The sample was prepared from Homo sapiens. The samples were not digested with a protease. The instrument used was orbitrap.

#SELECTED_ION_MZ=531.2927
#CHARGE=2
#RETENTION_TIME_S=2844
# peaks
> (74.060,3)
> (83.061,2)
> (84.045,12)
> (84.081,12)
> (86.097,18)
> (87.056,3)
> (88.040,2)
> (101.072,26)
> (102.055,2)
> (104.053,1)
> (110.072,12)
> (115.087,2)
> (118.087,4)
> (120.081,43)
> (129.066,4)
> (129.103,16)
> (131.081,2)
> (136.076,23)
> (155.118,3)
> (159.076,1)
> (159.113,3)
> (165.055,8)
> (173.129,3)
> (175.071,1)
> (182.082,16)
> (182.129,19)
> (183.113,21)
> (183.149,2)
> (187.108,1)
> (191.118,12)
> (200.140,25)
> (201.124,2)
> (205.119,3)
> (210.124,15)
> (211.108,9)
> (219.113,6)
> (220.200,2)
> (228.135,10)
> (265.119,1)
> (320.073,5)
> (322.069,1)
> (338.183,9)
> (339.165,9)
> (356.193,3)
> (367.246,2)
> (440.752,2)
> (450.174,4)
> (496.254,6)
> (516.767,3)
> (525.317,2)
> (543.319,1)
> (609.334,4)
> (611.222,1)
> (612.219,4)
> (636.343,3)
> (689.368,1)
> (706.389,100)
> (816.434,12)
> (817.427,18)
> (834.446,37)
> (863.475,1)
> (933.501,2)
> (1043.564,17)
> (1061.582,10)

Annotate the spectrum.
84.045 (imm Q-NH3); 86.097 (imm L/I); 101.072 (a1+); 131.081 (int. SA-CO); 136.076 (imm Y); 159.076 (int. SA); 182.082 (y1+); 200.140 (a2+); 210.124 (b2-H2O+); 211.108 (b2-NH3+); 228.135 (b2+); 338.183 (b3-H2O+); 339.165 (b3-NH3+); 356.193 (b3+); 367.246 (int. PLR); 440.752 (b8++); 496.254 (y4+); 525.317 (int. PLRSA); 609.334 (y5+); 689.368 (y6-NH3+); 706.389 (y6+); 816.434 (y7-H2O+); 817.427 (y7-NH3+); 834.446 (y7+); 863.475 (b8-NH3+); 1061.582 (precursor+)

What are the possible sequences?
QVQPLRSAY
Posterior probability: 0.99
Other possibilities: none

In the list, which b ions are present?
b2, b3 and b8.

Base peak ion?
At m/z 706.389 the ion is y6+, which denotes the last 6 residues (PLRSAY), charge 1+.

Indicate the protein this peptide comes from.
Coiled-coil domain-containing protein 127 (CCDC127, Q96BQ5), residues 133 to 141.

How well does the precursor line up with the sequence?
Theoretical m/z = 531.2905, thus error = +4.1 ppm.